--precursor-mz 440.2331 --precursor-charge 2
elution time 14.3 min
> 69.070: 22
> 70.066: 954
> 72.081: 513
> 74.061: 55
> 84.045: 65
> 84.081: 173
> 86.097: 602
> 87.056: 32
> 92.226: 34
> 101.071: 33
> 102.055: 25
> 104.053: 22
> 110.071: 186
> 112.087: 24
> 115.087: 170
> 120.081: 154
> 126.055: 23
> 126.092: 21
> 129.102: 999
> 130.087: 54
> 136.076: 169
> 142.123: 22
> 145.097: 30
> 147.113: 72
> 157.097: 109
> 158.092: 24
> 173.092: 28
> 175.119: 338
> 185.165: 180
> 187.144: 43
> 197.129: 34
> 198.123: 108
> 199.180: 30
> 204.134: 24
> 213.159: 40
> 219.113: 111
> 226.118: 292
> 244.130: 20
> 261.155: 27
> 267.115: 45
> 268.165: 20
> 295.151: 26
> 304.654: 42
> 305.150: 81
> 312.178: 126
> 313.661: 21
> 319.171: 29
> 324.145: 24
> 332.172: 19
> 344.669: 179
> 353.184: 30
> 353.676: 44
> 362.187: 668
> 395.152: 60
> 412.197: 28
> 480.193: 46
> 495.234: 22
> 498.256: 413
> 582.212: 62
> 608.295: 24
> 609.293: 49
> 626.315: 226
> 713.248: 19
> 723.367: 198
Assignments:
70.07 imm. P
72.08 imm. V
84.05 imm. Q-NH3
101.07 imm. Q
110.07 imm. H
112.09 imm. R-NH3
129.10 a2
157.10 b2
158.09 y1-NH3
175.12 y1
197.13 internal VP
198.12 internal PQ-CO
226.12 internal PQ
295.15 y2-NH3
305.15 y4-NH3(2+)
312.18 y2
313.66 y4(2+)
324.15 internal WH
353.68 y5-NH3(2+)
362.19 y5(2+)
412.20 internal PQW
498.26 y3
609.29 y4-NH3
626.32 y4
723.37 y5
Ranked matches:
#1 GVPQWHR (98%)
Mods: none
Chemical formula: C40H58N14O9
Monoisotopic mass: 878.4511 Da
Bonds covered: 5 of 6
Protein match: Larval serum protein 2 (Lsp2, Q24388)
Taxon: Drosophila melanogaster
Precursor neutral mass: 878.452 Da
Order not fixed by the main ion series: G1-V2

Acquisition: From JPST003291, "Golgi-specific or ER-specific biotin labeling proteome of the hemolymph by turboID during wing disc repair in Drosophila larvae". The origin of the sample is Drosophila melanogaster. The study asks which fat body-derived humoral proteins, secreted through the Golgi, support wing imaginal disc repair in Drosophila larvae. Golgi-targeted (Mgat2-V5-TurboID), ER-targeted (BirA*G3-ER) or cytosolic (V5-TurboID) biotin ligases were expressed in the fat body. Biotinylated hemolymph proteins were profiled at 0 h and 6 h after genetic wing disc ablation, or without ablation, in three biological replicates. The sample: material: larval hemolymph; genotype: fat body Mgat2-V5-TurboID (Golgi-targeted); treatment: wing disc ablation. Protease for the digest: trypsin. Instrument = Q Exactive; fragmentation = HCD.